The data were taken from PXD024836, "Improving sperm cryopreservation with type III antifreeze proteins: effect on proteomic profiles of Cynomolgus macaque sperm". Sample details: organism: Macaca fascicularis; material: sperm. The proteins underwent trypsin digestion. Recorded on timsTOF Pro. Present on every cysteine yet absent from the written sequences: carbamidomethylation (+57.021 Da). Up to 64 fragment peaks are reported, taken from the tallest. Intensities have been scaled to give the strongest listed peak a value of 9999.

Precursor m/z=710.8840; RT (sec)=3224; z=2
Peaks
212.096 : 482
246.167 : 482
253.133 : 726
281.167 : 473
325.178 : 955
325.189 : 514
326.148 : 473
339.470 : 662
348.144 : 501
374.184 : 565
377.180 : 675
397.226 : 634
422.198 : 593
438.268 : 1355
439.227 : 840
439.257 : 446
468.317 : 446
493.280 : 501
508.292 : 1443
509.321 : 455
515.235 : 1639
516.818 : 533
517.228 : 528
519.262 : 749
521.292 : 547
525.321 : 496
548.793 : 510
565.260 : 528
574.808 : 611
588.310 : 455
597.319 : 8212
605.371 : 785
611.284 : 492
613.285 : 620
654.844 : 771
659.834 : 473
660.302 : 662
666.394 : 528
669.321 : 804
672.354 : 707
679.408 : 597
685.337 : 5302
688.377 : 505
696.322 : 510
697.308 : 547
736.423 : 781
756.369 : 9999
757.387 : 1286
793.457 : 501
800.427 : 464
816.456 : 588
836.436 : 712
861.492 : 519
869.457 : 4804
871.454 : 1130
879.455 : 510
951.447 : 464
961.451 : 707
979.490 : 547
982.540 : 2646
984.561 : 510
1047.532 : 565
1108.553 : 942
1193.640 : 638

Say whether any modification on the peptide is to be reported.
Negative.

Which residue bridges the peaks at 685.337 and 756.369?
Subtraction gives 71.032, which matches the residue mass of alanine (A) (71.037).

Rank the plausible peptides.
LNPNLLAGIHCAK, 99%

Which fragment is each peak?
{"325.189": "b_3", "422.198": "b_4-NH3", "438.268": "int. PNLL", "439.227": "b_4", "515.235": "y_4", "548.793": "y_10 2+", "597.319": "y_11 2+", "611.284": "y_5-NH3", "685.337": "y_6", "736.423": "b_7", "756.369": "y_7", "793.457": "b_8", "869.457": "y_8", "982.540": "y_9", "1193.640": "y_11"}

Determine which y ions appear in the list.
y4, y6, y7, y8, y9, y10 and y11.

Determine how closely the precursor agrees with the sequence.
The computed m/z is 710.8901; the error is therefore -8.6 ppm.